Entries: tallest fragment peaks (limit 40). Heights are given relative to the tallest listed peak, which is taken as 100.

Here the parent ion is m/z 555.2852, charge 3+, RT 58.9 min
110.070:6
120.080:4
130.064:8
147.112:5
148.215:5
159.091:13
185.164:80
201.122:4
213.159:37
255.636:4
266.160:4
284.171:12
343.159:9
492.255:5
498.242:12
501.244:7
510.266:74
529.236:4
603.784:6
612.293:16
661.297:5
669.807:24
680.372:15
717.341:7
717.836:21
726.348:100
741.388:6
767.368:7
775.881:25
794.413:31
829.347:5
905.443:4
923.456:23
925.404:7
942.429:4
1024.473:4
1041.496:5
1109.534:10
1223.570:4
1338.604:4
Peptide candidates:
* IVLDNWENGLPEHK 99%
Modifications: none
Theoretical neutral mass: 1662.8366 Da
Bonds covered: 12 of 13
Neutral mass: 1662.834 Da
Peak assignments:
110.070:6 <H immonium>
120.080:4 <n/a>
130.064:8 <n/a>
147.112:5 <y1>
148.215:5 <n/a>
159.091:13 <W immonium>
185.164:80 <a2>
201.122:4 <n/a>
213.159:37 <b2>
255.636:4 <y4++>
266.160:4 <y2-H2O>
284.171:12 <y2>
343.159:9 <int(LDN)>
492.255:5 <y4-H2O>
498.242:12 <n/a>
501.244:7 <n/a>
510.266:74 <y4>
529.236:4 <int(LDNW)>
603.784:6 <y10-NH3++>
612.293:16 <y10++>
661.297:5 <y11-NH3++>
669.807:24 <y11++>
680.372:15 <y6>
717.341:7 <y12-H2O++>
717.836:21 <y12-NH3++>
726.348:100 <y12++>
741.388:6 <b6>
767.368:7 <y13-NH3++>
775.881:25 <y13++>
794.413:31 <y7>
829.347:5 <n/a>
905.443:4 <y8-H2O>
923.456:23 <y8>
925.404:7 <n/a>
942.429:4 <n/a>
1024.473:4 <b9-NH3>
1041.496:5 <b9>
1109.534:10 <y9>
1223.570:4 <y10>
1338.604:4 <y11>

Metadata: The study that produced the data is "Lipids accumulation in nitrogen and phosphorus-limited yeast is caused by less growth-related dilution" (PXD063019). Species listed for the study: Yarrowia lipolytica and Rhodotorula toruloides. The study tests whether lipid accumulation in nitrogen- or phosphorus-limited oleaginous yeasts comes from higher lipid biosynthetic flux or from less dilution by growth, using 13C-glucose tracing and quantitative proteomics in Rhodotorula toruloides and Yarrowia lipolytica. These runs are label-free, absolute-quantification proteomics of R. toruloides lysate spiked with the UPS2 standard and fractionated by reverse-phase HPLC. Protein digestion was performed with trypsin. Fragmented using HCD.